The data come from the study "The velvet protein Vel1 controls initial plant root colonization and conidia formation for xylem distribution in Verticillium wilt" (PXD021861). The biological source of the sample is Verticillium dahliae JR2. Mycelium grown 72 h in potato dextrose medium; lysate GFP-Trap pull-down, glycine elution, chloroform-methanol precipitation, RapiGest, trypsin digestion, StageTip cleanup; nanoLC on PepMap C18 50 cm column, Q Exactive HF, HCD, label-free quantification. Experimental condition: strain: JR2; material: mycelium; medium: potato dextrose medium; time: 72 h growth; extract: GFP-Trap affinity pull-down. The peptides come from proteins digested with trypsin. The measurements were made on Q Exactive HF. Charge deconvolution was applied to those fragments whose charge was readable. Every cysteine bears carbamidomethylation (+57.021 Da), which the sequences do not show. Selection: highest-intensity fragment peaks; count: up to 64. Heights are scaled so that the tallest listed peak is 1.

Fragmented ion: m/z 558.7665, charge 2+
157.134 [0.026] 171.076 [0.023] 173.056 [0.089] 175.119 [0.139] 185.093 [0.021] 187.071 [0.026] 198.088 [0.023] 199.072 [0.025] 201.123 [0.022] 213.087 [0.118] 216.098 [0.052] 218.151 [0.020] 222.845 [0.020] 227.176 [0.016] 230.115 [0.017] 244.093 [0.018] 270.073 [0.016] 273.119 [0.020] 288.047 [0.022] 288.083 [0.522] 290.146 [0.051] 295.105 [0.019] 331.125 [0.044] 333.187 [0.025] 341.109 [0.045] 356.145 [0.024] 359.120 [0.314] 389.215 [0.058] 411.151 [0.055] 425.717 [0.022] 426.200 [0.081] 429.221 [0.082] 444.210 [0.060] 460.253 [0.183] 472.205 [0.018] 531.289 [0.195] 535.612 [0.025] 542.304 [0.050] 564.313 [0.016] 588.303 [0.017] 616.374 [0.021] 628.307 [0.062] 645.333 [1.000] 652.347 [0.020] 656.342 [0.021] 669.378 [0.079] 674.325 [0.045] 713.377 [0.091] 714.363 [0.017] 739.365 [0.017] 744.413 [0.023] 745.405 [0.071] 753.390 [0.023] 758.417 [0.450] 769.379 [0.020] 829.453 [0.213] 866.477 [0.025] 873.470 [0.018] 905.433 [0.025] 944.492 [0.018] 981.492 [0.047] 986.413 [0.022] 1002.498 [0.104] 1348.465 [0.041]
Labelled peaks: 175.12 -> y1 | 290.15 -> y2 | 389.22 -> y3 | 460.25 -> y4 | 531.29 -> y5 | 645.33 -> y6 | 758.42 -> y7 | 829.45 -> y8 | 173.06 -> b2 | 288.08 -> b3 | 359.12 -> b4 | 472.21 -> b5 | 273.12 -> y2-NH3 | 628.31 -> y6-NH3 | 270.07 -> b3-H2O | 341.11 -> b4-H2O | 331.13 -> a4 | 444.21 -> a5 | 187.07 -> int DA | 244.09 -> int GDA
Possible peptides: {"DGDAINAAVDR": "99%"}
Modified residues: none
Elemental formula: C44H73N15O19
Mass error: -2.0 ppm
Bond coverage: 9 of 10
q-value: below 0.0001
Protein: D-arabinitol 2-dehydrogenase (BJF96_g2772, A0A2J8CWY0)